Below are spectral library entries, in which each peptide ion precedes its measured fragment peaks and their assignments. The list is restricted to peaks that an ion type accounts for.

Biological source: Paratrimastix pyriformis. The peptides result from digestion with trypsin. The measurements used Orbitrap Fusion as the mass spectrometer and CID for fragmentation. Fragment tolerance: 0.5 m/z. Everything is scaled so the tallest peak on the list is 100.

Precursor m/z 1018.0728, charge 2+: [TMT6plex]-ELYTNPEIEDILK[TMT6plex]
376.30 30 y1
472.32 35 b2
489.37 27 y2
602.44 79 y3
603.44 25 y3 iso1
607.54 29 a3
635.31 40 b3
736.41 19 b4
832.32 25 b5-H2O
846.40 43 y5
847.42 19 y5 iso1
850.36 76 b5
1009.35 27 precursor-H2O(2+)
1010.04 71 precursor-NH3(2+)
1076.67 21 b7
1185.82 100 y8
1186.77 47 y8 iso1
1189.78 22 b8
1433.76 38 b10
1546.99 19 b11 or y11-NH3
Probability: 99%

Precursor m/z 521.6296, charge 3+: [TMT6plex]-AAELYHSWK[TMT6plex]
376.28 13 y1
377.23 2 y1 iso1
393.96 13 y4(2+)
457.92 28 b6(2+)
492.34 3 b7-H2O(2+)
501.51 32 b7(2+)
515.81 100 precursor-H2O(3+)
531.98 2 y6(2+)
562.36 17 y2
563.45 4 y2 iso1
585.26 2 b8-H2O(2+)
614.41 7 b4
615.38 2 b4 iso1
649.37 28 y3
650.41 8 y3 iso1
777.42 21 b5
778.58 8 b5 iso1
Probability: 99%

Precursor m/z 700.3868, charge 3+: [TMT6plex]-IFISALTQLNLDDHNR
426.30 31 y3
437.96 26 b6(2+)
442.43 24 y7(2+)
498.74 19 y8(2+)
541.26 30 y4
543.57 35 b8-H2O(2+)
603.35 24 b3
609.12 34 b9(2+)
613.46 37 y10(2+)
656.25 69 y5
657.34 27 y5 iso1
672.40 18 b4-H2O
690.43 32 b4
722.75 42 b11(2+)
761.50 99 b5
762.69 37 b5 iso1
769.40 39 y6
770.42 17 y6 iso1
874.57 78 b6
875.75 50 b6 iso1
883.39 100 y7
884.46 61 y7 iso1
906.33 23 b14(2+)
975.67 31 b7
976.78 20 b7 iso1
996.50 43 y8
997.56 32 y8 iso1
1103.79 17 b8
Probability: 99%

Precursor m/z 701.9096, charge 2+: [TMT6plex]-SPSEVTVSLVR
289.29 12 a1
317.30 28 b1
456.24 7 y4-H2O
474.27 5 y4
630.30 21 b4
674.50 10 y6
692.85 53 precursor-H2O(2+)
729.42 15 b5
773.58 22 y7
812.51 6 b6-H2O
830.44 12 b6
911.57 4 b7-H2O
929.69 11 b7
989.64 5 y9
998.62 7 b8-H2O
1016.63 9 b8
1086.86 100 y10
1111.67 8 b9-H2O
1129.76 7 b9
1228.92 19 b10
Probability: 99%